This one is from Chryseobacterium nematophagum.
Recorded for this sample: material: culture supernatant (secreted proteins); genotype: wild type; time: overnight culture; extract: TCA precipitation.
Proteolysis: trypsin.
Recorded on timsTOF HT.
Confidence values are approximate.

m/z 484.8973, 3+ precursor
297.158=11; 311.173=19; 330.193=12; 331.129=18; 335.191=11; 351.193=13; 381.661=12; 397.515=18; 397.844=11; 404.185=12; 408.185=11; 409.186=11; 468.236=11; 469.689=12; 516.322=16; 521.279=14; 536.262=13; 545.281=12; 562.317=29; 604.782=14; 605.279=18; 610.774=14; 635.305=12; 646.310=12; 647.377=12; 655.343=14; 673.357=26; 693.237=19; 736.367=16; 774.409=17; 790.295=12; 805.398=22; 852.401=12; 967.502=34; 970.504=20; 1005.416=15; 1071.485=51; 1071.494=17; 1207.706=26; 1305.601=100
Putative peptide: FPHHEC[Carbamidomethyl]EIAQGK
Est. probability: 0.90
Calculated mass: 1451.6616 Da; Matched intensity: 33%; Cleavages seen: 5 of 11; Source protein: Cysteine--tRNA ligase (cysS, A0A3M7TCP4); Order taken from the database: H4-E5, C6-E7, I8-K12
Labelled peaks: 1305.601 [y(11)] | 1071.485 [y(9)] | 805.398 [y(7)] | 605.279 [y(10)²⁺ isotope] | 516.322 [y(5)] | 604.782 [y(10)²⁺] | 536.262 [y(9)²⁺] | 790.295 [b(6)-H2O]